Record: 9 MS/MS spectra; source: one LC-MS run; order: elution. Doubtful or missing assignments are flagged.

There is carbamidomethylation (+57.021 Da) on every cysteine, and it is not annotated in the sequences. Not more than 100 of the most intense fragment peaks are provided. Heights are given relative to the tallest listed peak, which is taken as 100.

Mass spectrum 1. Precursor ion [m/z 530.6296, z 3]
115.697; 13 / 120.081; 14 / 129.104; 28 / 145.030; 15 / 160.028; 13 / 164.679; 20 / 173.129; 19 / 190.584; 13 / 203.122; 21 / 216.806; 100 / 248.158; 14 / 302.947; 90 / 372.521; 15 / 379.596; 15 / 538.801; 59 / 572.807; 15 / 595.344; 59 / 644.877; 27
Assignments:
- 248.158: y2
- 538.801: y9²⁺
- 595.344: y10²⁺
- 644.877: y11²⁺
- 129.104: y1-H2O
Top candidate: EATVISEQKVKETK, probability 0.90

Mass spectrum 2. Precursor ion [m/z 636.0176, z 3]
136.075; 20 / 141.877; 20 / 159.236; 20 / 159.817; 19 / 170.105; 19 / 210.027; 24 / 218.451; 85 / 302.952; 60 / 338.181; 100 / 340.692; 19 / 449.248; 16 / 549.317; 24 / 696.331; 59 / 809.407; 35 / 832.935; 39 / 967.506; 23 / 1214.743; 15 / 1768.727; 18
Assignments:
- 338.181: y2
- 696.331: y6
- 809.407: y7
- 832.935: y14²⁺
- 549.317: b9²⁺
- 967.506: b8-NH3
- 136.075: immonium Y
Top candidate: IKKDEKQNLLSVGDYR, probability 0.90

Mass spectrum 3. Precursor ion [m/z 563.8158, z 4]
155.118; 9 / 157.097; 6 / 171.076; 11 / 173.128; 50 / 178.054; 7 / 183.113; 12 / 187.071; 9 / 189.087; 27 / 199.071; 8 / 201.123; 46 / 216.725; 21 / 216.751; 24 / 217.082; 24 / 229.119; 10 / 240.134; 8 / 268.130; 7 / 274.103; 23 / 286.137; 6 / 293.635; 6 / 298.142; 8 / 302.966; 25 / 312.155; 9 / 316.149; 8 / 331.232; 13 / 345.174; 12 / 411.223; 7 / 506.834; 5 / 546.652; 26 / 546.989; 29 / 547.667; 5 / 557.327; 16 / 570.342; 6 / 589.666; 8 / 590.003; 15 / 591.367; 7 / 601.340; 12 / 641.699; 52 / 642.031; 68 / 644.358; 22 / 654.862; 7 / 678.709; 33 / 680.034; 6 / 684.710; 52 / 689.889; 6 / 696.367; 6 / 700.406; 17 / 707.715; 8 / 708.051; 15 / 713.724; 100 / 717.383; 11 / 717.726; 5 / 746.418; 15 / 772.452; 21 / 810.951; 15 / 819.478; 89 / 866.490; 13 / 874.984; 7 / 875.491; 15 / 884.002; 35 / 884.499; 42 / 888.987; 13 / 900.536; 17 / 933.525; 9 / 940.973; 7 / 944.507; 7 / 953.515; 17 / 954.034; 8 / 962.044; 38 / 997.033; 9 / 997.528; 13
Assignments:
- 331.232: y3
- 557.327: y5
- 644.358: y6
- 772.452: y7
- 900.536: y8
- 819.478: y14²⁺
- 546.652: y14³⁺
- 884.002: y15²⁺
- 589.666: y15³⁺
- 933.525: y16²⁺
- 962.044: y17²⁺
- 641.699: y17³⁺
- 684.710: y18³⁺
- 713.724: y19³⁺
- 201.123: b2
- 997.033: b18²⁺
- 810.951: y14-NH3²⁺
- 874.984: y15-H2O²⁺
- 875.491: y15-NH3²⁺
- 953.515: y17-NH3²⁺
- 183.113: b2-H2O
- 312.155: b3-H2O
- 173.128: a2
- 157.097: internal GV
- 187.071: internal EG
- 189.087: internal SE-CO
- 199.071: internal SE-H2O
- 217.082: internal SE
- 229.119: internal VE
- 268.130: internal EGV-H2O
- 274.103: internal SEG
- 286.137: internal EGV
- 411.223: internal PEAL
- 546.989: y14³⁺ isotope
- 590.003: y15³⁺ isotope
- 642.031: y17³⁺ isotope
- 884.499: y15²⁺ isotope
- 997.528: b18²⁺ isotope
Top candidate: LSEGVEPWRGQLKKSPEALK, probability 0.99

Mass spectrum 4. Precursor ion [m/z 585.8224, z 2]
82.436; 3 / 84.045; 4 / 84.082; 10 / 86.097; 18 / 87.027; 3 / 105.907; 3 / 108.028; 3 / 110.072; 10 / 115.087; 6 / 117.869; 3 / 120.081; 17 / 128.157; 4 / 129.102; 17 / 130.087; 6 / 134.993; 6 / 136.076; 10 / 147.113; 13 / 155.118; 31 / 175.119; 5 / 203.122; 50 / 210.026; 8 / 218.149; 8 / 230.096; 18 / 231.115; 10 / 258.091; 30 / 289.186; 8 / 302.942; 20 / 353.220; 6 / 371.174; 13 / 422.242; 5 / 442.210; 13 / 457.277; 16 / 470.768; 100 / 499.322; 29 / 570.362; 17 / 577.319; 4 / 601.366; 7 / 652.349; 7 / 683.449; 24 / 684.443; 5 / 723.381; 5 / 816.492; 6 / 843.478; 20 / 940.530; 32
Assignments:
- 147.113: y1
- 218.149: y2
- 289.186: y3
- 499.322: y5
- 570.362: y6
- 683.449: y7
- 843.478: y8
- 422.242: y8²⁺
- 940.530: y9
- 470.768: y9²⁺
- 231.115: b2
- 129.102: y1-H2O
- 130.087: y1-NH3
- 203.122: a2
- 230.096: internal PC-CO
- 258.091: internal PC
- 353.220: internal APIA
- 371.174: internal PCL
- 442.210: internal PCLA
- 652.349: internal PCLAPI
- 84.082: immonium K-NH3
- 86.097: immonium L/I
Top candidate: VMPCLAPIAAK, probability 0.99

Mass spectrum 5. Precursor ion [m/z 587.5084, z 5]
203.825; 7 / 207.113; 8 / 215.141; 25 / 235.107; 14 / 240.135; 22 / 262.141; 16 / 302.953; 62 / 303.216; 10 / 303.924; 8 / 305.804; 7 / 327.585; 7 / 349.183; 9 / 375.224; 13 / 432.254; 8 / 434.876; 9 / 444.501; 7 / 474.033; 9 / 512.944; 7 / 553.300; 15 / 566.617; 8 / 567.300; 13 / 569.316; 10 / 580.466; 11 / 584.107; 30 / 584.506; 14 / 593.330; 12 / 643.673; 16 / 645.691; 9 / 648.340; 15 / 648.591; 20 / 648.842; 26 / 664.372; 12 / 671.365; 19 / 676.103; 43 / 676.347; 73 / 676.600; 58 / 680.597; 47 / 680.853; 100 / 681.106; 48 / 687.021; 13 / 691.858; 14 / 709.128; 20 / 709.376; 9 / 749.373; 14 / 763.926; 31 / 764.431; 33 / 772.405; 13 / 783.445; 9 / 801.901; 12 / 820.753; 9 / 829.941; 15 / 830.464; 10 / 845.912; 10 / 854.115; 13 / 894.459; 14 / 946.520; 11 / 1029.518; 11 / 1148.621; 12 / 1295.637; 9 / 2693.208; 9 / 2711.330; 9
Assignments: no assignments
Top candidate: unidentified

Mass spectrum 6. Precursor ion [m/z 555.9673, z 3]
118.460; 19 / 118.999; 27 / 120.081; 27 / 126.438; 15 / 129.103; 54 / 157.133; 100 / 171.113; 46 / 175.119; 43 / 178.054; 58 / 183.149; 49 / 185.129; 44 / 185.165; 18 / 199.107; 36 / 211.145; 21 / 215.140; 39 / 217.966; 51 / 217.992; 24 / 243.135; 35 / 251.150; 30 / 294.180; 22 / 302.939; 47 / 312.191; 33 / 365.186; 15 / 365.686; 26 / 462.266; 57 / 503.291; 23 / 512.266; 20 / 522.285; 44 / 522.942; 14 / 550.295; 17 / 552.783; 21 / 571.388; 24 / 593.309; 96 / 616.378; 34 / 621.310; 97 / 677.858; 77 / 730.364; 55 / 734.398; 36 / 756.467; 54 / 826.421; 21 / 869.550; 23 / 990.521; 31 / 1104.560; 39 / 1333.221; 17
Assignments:
- 175.119: y1
- 462.266: y4
- 593.309: y5
- 730.364: y6
- 365.686: y6²⁺
- 990.521: y8
- 1104.560: y9
- 552.783: y9²⁺
- 621.310: y10²⁺
- 677.858: y11²⁺
- 734.398: y12²⁺
- 522.285: y13³⁺
- 199.107: b2
- 312.191: b3
- 826.421: y7-NH3
- 294.180: b3-H2O
- 171.113: a2
- 550.295: precursor-NH3³⁺
- 183.149: internal PL-CO
- 211.145: internal PL
- 251.150: internal LH
- 120.081: immonium F
Top candidate: TPLLHNFLHMLSSR, probability 0.99

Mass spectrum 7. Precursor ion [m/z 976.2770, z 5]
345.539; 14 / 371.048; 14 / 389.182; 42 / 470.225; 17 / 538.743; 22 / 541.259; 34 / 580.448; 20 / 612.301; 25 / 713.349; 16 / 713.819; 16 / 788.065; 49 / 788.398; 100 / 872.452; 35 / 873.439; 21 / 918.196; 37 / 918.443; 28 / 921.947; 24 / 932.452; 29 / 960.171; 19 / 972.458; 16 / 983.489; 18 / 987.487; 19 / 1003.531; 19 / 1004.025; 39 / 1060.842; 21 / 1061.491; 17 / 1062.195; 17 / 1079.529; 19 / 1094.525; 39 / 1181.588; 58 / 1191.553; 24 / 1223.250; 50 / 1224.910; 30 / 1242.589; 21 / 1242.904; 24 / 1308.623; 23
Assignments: no assignments
Top candidate: no confident match

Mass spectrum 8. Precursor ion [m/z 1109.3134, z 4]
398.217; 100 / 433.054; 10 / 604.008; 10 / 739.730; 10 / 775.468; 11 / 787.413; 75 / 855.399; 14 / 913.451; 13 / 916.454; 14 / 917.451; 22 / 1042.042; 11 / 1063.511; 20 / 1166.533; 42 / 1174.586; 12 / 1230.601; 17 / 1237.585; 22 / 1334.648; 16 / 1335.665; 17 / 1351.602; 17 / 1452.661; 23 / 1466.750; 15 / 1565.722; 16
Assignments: no assignments
Top candidate: none found

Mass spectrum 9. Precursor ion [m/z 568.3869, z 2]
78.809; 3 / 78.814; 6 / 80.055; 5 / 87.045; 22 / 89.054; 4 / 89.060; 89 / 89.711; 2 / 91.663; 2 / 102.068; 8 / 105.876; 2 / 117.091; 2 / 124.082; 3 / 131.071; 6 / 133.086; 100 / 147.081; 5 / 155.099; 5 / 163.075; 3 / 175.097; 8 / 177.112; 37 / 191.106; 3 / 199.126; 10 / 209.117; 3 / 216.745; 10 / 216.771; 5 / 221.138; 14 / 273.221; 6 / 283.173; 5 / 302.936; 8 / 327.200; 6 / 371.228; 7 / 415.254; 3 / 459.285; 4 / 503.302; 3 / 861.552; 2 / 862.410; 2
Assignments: no assignments
Top candidate: no confident match

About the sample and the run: Sample origin: Homo sapiens. Affinity purification–mass spectrometry to identify interaction partners of the histone acetyltransferase KAT6A. FLAG-HA-tagged wild-type KAT6A, a winged helix WH1 KQ-AA DNA-binding mutant and a FLAG-HA-GFP control were stably expressed in HEK293 cells and immunoprecipitated, in biological triplicates. Experimental condition: strain: HEK293; material: cells; extract: FLAG immunoprecipitation. Proteolysis was carried out with trypsin. Precursors were fragmented using HCD; instrument: Q Exactive HF.